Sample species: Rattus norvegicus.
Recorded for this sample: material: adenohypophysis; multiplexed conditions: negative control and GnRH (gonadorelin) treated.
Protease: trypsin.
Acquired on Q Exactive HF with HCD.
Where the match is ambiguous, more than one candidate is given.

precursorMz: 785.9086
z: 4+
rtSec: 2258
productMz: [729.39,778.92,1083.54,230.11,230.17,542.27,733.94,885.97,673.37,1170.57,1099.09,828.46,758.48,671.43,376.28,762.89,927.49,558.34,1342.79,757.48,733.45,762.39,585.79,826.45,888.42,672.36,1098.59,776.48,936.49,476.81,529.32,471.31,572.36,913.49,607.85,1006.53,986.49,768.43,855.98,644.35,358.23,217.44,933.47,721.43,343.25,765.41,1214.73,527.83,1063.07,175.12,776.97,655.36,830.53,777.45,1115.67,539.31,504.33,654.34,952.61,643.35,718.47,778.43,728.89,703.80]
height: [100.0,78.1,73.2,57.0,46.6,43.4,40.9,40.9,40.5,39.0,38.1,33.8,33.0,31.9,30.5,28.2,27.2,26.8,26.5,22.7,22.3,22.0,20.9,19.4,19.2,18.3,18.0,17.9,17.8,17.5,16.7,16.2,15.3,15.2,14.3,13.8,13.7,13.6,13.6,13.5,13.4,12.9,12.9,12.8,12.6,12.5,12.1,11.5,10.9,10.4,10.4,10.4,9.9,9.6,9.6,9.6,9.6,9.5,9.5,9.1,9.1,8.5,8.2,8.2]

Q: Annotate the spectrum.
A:
m/z 175.12: y1
m/z 539.31: y4
m/z 826.45: y7
m/z 986.49: y8
m/z 1083.54: y9
m/z 542.27: y9²⁺
m/z 1170.57: y10
m/z 585.79: y10²⁺
m/z 718.47: b2
m/z 527.83: b6²⁺
m/z 729.39: b10²⁺
m/z 778.92: b11²⁺
m/z 828.46: b12²⁺
m/z 885.97: b13²⁺
m/z 936.49: b14²⁺
m/z 230.17: cleaved tag

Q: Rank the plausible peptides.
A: [TMT6plex]-MK[TMT6plex]PPAAC[Carbamidomethyl]AGDVVDTVSPC[Carbamidomethyl]STVNHLR, secure